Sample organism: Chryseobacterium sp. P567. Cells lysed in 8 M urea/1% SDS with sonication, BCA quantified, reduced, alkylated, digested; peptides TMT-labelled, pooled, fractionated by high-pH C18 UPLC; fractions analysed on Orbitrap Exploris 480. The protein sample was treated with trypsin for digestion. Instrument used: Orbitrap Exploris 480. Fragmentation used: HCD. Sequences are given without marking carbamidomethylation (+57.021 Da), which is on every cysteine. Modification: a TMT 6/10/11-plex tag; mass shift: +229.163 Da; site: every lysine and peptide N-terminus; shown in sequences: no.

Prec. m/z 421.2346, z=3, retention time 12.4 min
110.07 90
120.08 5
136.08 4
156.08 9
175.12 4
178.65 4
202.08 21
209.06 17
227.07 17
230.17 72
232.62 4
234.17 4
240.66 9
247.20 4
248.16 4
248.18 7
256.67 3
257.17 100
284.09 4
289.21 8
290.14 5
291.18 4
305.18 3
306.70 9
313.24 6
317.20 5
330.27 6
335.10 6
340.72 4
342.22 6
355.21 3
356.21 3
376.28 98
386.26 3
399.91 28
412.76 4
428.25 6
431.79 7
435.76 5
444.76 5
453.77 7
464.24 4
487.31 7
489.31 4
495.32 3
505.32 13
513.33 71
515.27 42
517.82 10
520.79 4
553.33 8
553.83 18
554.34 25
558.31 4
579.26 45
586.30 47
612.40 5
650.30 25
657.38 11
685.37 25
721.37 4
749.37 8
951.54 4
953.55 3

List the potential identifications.
SM[Oxidation]DAVHK, very likely

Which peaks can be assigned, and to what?
257.17 -> y2^2, 376.28 -> y1, 110.07 -> imm. H, 230.17 -> tag ion, 513.33 -> y2, 586.30 -> b4-CH4SO, 579.26 -> b3, 515.27 -> b3-CH4SO, 399.91 -> prec-CH4SO^3, 685.37 -> b5-CH4SO, 650.30 -> b4, 306.70 -> y3^2, 289.21 -> a1, 749.37 -> b5, 342.22 -> y4^2, 612.40 -> y3, 317.20 -> b1, 464.24 -> b2, 721.37 -> a5, 495.32 -> y2-H2O